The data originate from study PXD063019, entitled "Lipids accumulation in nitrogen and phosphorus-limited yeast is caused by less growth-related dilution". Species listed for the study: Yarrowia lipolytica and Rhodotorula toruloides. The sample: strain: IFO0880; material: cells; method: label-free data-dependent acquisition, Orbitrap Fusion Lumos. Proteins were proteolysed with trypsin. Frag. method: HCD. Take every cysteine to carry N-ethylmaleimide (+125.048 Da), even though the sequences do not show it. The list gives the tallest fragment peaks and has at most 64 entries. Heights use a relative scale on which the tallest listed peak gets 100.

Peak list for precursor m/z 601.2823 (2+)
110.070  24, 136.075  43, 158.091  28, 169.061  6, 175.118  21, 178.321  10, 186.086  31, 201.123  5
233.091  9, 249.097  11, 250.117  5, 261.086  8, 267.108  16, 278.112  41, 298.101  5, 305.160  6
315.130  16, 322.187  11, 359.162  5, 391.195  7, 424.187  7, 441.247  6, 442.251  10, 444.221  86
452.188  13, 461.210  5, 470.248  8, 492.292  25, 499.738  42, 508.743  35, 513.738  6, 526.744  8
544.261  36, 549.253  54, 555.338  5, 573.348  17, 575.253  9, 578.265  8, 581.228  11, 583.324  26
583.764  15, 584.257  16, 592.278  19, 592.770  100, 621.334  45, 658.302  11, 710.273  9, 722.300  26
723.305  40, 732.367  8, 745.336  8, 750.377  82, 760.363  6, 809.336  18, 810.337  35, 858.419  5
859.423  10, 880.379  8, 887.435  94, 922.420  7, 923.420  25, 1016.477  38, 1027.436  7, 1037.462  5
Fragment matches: 175.118 y1 +R | 322.187 y2 +F | 492.292 y4 +GI | 621.334 y5 +E | 750.377 y6 +E | 887.435 y7 +H | 444.221 y7^2 | 1016.477 y8 +E | 508.743 y8^2 | 544.261 y9^2 +A | 186.086 b2 +NA | 315.130 b3 +E | 452.188 b4 +H | 581.228 b5 +E | 710.273 b6 +E | 880.379 b8 +GI | 1027.436 b9 +F | 305.160 y2-NH3 | 732.367 y6-H2O | 499.738 y8-H2O^2 | 169.061 b2-NH3 | 298.101 b3-NH3 | 158.091 a2 | 592.278 precursor-H2O^2 | 592.770 precursor-NH3^2 | 249.097 int(EH-H2O) | 267.108 int(EH) | 110.070 Imm-H
Candidate peptides:
1. NAEHEEGIFR (confidence 0.99)
Backbone bonds with an ion: 8 of 9